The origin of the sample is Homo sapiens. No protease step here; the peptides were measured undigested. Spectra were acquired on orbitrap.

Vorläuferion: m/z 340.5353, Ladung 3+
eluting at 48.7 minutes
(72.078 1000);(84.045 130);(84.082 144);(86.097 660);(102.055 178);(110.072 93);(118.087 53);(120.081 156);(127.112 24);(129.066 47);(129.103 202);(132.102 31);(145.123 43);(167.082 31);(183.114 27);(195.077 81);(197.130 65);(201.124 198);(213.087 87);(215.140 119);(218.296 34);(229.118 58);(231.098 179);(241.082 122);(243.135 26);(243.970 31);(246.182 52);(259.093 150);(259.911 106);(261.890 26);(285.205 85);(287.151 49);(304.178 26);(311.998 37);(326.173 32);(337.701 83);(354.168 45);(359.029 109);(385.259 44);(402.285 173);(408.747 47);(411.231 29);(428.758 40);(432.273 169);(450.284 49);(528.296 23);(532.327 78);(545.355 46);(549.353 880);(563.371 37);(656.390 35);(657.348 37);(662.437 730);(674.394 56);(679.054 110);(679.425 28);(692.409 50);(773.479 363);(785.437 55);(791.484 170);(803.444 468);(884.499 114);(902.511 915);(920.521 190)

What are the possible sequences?
* VEEIFRKV: 0.99

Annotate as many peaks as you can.
84.045: imm E-H2O, 84.082: imm K-NH3, 86.097: imm L/I, 102.055: imm E, 118.087: y1+, 120.081: imm F, 201.124: a2+, 215.140: int. EI-CO, 229.118: b2+, 231.098: int. EE-CO, 241.082: int. EE-H2O, 243.135: int. EI, 246.182: y2+, 259.093: int. EE, 285.205: int. RK, 304.178: int. FR, 385.259: y3-NH3+, 402.285: y3+, 432.273: int. FRK, 532.327: y4-NH3+, 545.355: int. IFRK, 549.353: y4+, 662.437: y5+, 791.484: y6+, 884.499: b7-H2O+, 902.511: b7+, 920.521: y7+

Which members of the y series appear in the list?
y1, y2, y3, y4, y5, y6 and y7.